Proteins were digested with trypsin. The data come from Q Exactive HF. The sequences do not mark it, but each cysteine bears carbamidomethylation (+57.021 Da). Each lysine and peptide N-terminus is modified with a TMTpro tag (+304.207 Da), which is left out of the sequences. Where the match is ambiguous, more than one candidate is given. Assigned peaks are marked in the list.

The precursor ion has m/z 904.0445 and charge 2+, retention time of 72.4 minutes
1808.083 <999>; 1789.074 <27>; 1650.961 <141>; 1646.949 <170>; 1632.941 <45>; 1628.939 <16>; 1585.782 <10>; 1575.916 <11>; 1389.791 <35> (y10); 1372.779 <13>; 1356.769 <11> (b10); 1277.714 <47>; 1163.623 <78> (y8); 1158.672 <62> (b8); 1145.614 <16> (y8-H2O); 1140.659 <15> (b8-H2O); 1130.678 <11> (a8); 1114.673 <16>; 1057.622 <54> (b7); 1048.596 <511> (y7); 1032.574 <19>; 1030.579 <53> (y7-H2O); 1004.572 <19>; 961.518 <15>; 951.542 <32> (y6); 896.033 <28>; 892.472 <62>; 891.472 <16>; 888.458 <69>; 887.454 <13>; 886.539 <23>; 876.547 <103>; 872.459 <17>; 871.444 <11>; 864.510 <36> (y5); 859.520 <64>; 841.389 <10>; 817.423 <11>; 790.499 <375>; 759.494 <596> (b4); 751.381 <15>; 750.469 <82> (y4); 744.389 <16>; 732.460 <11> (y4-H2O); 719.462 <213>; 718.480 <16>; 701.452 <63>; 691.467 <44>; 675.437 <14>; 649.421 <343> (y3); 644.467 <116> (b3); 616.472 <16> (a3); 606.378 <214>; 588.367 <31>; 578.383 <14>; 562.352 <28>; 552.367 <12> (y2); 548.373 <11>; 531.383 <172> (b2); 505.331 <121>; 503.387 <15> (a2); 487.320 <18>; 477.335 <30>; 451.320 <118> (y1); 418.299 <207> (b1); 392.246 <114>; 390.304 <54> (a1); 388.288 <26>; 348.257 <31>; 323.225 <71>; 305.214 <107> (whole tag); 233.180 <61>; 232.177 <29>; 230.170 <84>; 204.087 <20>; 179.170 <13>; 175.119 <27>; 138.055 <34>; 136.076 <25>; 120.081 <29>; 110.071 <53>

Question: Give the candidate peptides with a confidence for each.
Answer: LLLDPSNTPTK
How sure: confident
Close rivals: none in contention

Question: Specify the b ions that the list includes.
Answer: b1, b2, b3, b4, b7, b8 and b10.